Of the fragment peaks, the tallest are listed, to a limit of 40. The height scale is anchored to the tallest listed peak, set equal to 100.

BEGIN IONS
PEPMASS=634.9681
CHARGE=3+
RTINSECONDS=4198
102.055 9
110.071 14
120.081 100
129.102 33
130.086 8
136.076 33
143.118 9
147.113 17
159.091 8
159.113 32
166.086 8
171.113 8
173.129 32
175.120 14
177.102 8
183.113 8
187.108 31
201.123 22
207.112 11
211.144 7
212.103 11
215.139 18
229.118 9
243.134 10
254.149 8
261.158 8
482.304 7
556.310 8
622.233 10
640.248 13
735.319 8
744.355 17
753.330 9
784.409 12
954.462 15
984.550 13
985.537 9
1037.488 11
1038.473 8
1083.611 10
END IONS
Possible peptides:
* HDWNSLLSDDESLLMK - good, 90%
Formula: C82H127N21O29S; Calculated monoisotopic mass: 1901.8829 Da; Error: -0.2 ppm; Share of listed intensity explained: 22%; Bonds covered: 4 of 15; Measured neutral mass: 1901.882 Da; Order not shown by the fragments: H1-S5, S8-M15
Annotation: Imm-E = 102.055, Imm-H = 110.071, y1-H2O = 129.102, y1-NH3 = 130.086, y1 = 147.113, Imm-W = 159.091, b5-H2O = 622.233, b5 = 640.248, b6-H2O = 735.319, b6 = 753.330, y9 = 1037.488

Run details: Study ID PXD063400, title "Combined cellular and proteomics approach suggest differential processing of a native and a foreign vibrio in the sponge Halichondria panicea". Sample conditions: organism: Halichondria panicea; material: dissociated sponge cells. The digest was prepared with trypsin. Fragment spectra were generated by HCD and measured on Q Exactive Plus.